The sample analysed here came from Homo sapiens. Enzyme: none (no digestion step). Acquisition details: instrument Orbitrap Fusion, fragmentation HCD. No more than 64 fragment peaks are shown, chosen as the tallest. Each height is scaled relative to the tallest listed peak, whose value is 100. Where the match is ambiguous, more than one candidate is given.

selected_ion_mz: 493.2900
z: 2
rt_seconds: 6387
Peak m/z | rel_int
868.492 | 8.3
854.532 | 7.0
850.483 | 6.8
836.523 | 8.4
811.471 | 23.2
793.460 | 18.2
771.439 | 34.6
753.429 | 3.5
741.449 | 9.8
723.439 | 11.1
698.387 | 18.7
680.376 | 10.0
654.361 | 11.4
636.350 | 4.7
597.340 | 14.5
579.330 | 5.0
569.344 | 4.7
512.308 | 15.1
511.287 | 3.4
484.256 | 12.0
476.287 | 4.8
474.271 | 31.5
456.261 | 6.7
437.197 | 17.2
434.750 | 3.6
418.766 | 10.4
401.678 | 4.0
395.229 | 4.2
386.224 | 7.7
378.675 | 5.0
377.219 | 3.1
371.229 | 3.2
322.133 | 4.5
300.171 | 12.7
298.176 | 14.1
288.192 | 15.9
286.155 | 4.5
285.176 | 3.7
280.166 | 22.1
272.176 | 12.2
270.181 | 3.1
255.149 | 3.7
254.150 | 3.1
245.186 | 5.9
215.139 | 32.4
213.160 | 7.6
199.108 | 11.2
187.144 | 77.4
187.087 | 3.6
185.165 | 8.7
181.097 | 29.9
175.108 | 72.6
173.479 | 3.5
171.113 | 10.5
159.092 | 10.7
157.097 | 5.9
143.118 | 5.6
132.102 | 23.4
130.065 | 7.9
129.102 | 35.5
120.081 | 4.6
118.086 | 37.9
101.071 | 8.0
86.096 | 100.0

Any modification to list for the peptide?
No reportable modification.

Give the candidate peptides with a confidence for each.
{"TLPTVWLGV": "99%"}

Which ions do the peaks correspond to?
118.086: y(1), 175.108: y(2), 288.192: y(3), 474.271: y(4), 771.439: y(7), 215.139: b(2), 512.308: b(5), 698.387: b(6), 811.471: b(7), 868.492: b(8), 157.097: y(2)-H2O, 270.181: y(3)-H2O, 456.261: y(4)-H2O, 753.429: y(7)-H2O, 395.229: b(4)-H2O, 680.376: b(6)-H2O, 793.460: b(7)-H2O, 850.483: b(8)-H2O, 187.144: a(2), 143.118: int(LG-CO), 171.113: int(LG), 181.097: int(PT-H2O), 199.108: int(PT), 272.176: int(WL-CO), 280.166: int(PTV-H2O), 286.155: int(VW), 298.176: int(PTV), 300.171: int(WL), 484.256: int(PTVW), 597.340: int(PTVWL), 654.361: int(PTVWLG), 86.096: L/I immonium, 159.092: W immonium

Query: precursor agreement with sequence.
The deviation from the calculated m/z of 493.2895 is +1.0 ppm.

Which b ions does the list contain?
b2, b5, b6, b7 and b8.